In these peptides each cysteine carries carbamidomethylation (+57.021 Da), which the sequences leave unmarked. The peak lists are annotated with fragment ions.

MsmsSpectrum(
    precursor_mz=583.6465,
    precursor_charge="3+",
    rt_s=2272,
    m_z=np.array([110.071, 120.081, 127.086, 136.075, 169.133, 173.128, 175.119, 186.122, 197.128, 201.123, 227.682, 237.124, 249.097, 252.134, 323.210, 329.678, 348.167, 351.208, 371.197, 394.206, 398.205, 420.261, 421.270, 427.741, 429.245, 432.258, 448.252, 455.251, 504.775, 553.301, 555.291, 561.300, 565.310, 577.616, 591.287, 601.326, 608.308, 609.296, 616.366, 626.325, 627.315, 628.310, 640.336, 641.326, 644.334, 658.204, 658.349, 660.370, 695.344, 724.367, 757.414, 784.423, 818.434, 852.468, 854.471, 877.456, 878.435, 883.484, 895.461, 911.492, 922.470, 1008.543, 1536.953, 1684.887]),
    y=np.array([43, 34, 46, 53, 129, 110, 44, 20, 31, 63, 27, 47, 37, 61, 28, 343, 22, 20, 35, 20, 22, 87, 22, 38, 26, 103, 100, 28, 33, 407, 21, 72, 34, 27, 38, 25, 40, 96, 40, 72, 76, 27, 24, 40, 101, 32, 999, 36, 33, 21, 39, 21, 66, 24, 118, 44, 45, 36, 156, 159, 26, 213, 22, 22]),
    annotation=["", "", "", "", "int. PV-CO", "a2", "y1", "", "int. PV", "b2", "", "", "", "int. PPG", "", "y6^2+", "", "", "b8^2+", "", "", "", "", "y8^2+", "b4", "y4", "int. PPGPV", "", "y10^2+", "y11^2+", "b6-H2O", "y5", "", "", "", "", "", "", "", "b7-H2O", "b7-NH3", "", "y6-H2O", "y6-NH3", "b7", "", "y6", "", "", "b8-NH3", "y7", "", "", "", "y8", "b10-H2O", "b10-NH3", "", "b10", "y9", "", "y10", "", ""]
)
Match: SLGK[Carbamyl]GSAPPGPVPEGSIR
How sure: 0.80
Runners-up: [Carbamyl]-SLGKGSAPPGPVPEGSIR (0.05); anything else (0.15)
The peaks do not settle the modification site.
Precursor neutral mass: 1747.918 Da

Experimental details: The sample originates from Homo sapiens. Conditions of this sample: material: colon biopsy tissue; clinical group: severe ulcerative colitis; treatment: none (no infliximab history). Proteins were proteolysed with trypsin. Run on Orbitrap Exploris 480, fragmented with HCD.